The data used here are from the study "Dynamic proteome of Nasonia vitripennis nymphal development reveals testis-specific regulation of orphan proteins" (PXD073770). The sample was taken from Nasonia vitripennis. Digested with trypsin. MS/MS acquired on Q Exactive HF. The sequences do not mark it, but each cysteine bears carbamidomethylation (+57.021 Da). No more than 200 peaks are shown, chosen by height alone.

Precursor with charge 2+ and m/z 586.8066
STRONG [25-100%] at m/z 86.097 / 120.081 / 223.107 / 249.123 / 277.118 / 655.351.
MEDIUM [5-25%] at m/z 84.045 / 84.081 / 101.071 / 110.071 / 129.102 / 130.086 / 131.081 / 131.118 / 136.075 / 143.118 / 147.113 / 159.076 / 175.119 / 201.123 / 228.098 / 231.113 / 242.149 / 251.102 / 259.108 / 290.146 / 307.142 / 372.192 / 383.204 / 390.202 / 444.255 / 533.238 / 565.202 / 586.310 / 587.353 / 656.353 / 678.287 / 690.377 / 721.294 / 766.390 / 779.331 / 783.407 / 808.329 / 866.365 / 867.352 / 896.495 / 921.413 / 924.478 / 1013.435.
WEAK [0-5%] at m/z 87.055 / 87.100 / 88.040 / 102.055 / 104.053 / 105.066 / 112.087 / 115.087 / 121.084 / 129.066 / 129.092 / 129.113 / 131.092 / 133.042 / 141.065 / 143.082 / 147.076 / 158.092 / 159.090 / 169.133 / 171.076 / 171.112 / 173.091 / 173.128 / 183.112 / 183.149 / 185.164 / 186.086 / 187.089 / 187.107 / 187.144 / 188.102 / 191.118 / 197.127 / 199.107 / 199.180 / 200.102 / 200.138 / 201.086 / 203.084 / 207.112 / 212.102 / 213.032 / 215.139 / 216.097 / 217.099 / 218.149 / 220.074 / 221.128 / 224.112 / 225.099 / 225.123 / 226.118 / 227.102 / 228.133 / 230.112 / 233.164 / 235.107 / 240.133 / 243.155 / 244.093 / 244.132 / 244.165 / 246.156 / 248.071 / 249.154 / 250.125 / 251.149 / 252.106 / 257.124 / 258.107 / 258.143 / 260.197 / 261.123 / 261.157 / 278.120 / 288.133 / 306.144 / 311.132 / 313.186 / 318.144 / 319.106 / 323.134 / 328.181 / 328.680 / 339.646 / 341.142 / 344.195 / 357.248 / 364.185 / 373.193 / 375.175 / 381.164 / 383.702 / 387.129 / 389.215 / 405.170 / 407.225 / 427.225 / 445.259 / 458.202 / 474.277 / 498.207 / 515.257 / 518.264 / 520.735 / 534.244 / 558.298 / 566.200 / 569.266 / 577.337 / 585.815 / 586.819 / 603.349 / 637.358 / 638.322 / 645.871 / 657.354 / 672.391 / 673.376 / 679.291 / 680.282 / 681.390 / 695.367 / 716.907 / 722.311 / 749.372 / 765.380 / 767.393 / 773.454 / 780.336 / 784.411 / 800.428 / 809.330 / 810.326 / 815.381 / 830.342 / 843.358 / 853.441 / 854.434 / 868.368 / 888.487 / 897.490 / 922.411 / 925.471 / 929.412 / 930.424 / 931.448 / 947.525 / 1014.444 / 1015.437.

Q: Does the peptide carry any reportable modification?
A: No reportable modification.

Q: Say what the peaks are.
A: 175.119: y1 +R; 246.156: y2 +A; 444.255: y4 +PT; 558.298: y5 +N; 655.351: y6 +P; 328.181: y6 2+; 783.407: y7 +Q; 896.495: y8 +L; 277.118: b2 +EF; 390.202: b3 +L; 518.264: b4 +Q; 158.092: y1-NH3; 427.225: y4-NH3; 638.322: y6-NH3; 766.390: y7-NH3; 383.204: y7-H2O 2+; 259.108: b2-H2O; 372.192: b3-H2O; 102.055: a1; 249.123: a2; 171.112: internal PT-CO; 173.091: internal TA; 199.107: internal PT; 212.102: internal PN; 226.118: internal QP; 233.164: internal FL-CO; 242.149: internal LQ; 261.157: internal FL; 389.215: internal FLQ; 84.045: Imm-E-H2O; 86.097: Imm-L/I; 87.055: Imm-N; 101.071: Imm-Q; 112.087: Imm-R-NH3; 120.081: Imm-F; 129.113: Imm-R; 87.100: Imm-L/I 13C; 121.084: Imm-F 13C; 243.155: internal LQ 13C; 250.125: a2 13C; 278.120: b2 13C; 328.680: y6 2+ 13C; 373.193: b3-H2O 13C; 383.702: y7-H2O 2+ 13C; 445.259: y4 13C; 656.353: y6 13C; 657.354: y6 13C2; 767.393: y7-NH3 13C; 784.411: y7 13C; 897.490: y8 13C

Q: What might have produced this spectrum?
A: EFLQPNPTAR
Est. probability: 99%
Probably mixed in: SAFSTLCDDR, 2+, precursor 586.25. Ions: 159.076: b2; 290.146: y2; 306.144: b3; 405.170: y3; 565.202: y4; 678.287: y5; 779.331: y6; 866.365: y7; 1013.435: y8